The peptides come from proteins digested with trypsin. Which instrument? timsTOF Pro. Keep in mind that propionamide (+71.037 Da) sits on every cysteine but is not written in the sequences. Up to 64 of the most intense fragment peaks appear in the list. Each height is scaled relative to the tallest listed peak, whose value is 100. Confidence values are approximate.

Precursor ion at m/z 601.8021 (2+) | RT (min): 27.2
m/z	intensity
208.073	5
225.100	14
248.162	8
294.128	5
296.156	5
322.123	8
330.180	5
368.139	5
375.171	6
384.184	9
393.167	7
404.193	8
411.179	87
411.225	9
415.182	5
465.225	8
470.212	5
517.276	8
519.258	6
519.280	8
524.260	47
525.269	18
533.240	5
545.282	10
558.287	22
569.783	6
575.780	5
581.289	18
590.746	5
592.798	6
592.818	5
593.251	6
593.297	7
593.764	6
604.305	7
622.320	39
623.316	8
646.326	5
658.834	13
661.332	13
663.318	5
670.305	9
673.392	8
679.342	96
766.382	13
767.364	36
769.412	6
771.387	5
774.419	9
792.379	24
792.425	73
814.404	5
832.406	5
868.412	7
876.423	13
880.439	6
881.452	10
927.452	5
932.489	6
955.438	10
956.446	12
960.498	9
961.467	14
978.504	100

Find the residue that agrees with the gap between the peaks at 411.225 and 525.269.
Difference 114.044, in line with asparagine (N) (residue mass 114.043).

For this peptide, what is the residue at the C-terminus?
K, lysine.

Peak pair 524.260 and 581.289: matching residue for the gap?
The residue mass of glycine (G) is 57.021, which matches the gap of 57.029.

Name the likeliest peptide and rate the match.
SHWLGPNYTK
Assignment confidence: confident

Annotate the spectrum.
{"978.504": "y8", "679.342": "y6", "411.179": "b3", "792.425": "y7", "524.260": "b4", "622.320": "y5", "792.379": "b7", "558.287": "y9^2+", "581.289": "b5", "525.269": "y4", "225.100": "b2", "961.467": "y8-NH3", "661.332": "y6-H2O", "955.438": "b8", "411.225": "y3", "960.498": "y8-H2O", "774.419": "y7-H2O", "248.162": "y2", "393.167": "b3-H2O", "593.297": "precursor-NH3^2+", "604.305": "y5-H2O", "592.798": "precursor-H2O^2+", "927.452": "a8"}

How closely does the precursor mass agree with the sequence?
Error in ppm: +1.4 (calculated m/z 601.8013).

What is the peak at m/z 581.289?
Peak at m/z 581.289, assigned b5: the first 5 residues (SHWLG), charge 1+.